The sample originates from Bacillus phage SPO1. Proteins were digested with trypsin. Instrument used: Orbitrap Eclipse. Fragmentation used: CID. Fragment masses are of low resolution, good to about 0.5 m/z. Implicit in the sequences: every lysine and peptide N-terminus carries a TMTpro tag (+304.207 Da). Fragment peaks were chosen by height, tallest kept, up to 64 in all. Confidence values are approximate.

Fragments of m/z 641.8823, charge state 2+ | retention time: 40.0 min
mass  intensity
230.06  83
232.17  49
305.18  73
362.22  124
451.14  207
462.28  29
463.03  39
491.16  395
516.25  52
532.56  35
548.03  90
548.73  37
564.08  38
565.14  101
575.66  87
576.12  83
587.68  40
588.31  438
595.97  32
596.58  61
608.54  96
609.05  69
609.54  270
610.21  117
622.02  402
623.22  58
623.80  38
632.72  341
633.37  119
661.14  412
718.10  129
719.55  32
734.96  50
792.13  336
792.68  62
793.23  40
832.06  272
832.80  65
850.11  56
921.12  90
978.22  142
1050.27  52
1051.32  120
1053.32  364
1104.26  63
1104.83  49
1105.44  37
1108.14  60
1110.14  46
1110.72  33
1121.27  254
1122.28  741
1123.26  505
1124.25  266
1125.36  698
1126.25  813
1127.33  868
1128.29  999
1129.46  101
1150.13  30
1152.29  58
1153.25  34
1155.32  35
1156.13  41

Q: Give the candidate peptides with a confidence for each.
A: GEGLGNK
Match confidence: confident
Also possible: none

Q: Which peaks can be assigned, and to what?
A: 661.14 b4; 622.02 y3; 491.16 b2; 632.72 p-H2O++; 792.13 y5; 832.06 b6; 451.14 y1; 718.10 b5; 362.22 b1; 565.14 y2; 548.03 b3; 921.12 y6; 623.22 y3 isotope; 463.03 a2

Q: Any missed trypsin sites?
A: Zero.

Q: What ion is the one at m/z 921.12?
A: Peak at m/z 921.12, assigned y6: the last 6 residues (EGLGNK), charge 1+.

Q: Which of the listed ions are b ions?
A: b1, b2, b3, b4, b5 and b6.